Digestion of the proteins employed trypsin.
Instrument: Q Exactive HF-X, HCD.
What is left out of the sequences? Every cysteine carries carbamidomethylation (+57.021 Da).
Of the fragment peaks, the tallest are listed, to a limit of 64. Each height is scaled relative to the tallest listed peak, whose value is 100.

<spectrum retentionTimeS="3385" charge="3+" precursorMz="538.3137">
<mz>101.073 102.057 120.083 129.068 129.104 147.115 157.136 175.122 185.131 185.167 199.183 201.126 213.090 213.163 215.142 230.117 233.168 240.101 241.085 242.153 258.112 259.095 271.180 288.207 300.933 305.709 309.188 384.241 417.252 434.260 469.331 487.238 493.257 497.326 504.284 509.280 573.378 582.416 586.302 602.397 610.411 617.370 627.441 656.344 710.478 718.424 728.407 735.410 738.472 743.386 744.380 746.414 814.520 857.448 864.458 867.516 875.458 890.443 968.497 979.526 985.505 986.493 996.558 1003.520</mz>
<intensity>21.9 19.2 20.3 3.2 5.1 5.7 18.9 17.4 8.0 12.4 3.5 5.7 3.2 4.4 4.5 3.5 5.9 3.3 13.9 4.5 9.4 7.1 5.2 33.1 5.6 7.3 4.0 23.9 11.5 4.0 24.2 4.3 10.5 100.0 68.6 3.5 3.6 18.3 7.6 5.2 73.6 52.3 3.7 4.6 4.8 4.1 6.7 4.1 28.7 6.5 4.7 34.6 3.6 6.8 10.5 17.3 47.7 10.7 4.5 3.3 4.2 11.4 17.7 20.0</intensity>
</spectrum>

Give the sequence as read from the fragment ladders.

The precursor ion at m/z 538.3137 carries charge 3+, so its neutral mass is 1611.919 Da.

y series, read from the C-terminus, starting from water plus a proton (19.018):
y1 175.122: +156.104 = R
y2 288.207: +113.085 = L/I
y3 417.252: +129.045 = E
y4 504.284: +87.032 = S
y5 617.370: +113.086 = L/I
y6 746.414: +129.044 = E
y7 875.458: +129.044 = E
y8 1003.520: +128.062 = Q
Whole peptide (MH+) minus the last y ion: 609.41 = unidentified residues

b ions, from the N-terminus, starting at a proton (1.007):
b ion 384.241: +383.234 = unidentified residues
b ion 497.326: +113.085 = L/I
b ion 610.411: +113.085 = L/I
b ion 738.472: +128.061 = Q
b ion 867.516: +129.044 = E
b ion 996.558: +129.042 = E

That gives [383.234 Da]LLQEELSELR; these steps do not settle the rest. Leu and Ile weigh the same, so both are written L.

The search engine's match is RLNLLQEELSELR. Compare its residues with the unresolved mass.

RLN accounts for the 383.234 gap (calc. 383.228).
Total: 1611.894 Da calculated, 1611.919 Da from the precursor.

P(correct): 99%
Peak labels:
175.122	y1 +R
288.207	y2 +L
417.252	y3 +E
504.284	y4 +S
617.370	y5 +L
309.188	y5²⁺
746.414	y6 +E
875.458	y7 +E
1003.520	y8 +Q
384.241	b3 +RLN
497.326	b4 +L
610.411	b5 +L
305.709	b5²⁺
738.472	b6 +Q
867.516	b7 +E
434.260	b7²⁺
996.558	b8 +E
271.180	y2-NH3
728.407	y6-H2O
857.448	y7-H2O
985.505	y8-H2O
986.493	y8-NH3
493.257	y8-H2O²⁺
979.526	b8-NH3
469.331	a4
582.416	a5
710.478	a6
201.126	int LS
230.117	int QE-CO
240.101	int QE-H2O
241.085	int EE-H2O
242.153	int LQ
258.112	int QE
259.095	int EE
101.073	Imm-Q
102.057	Imm-E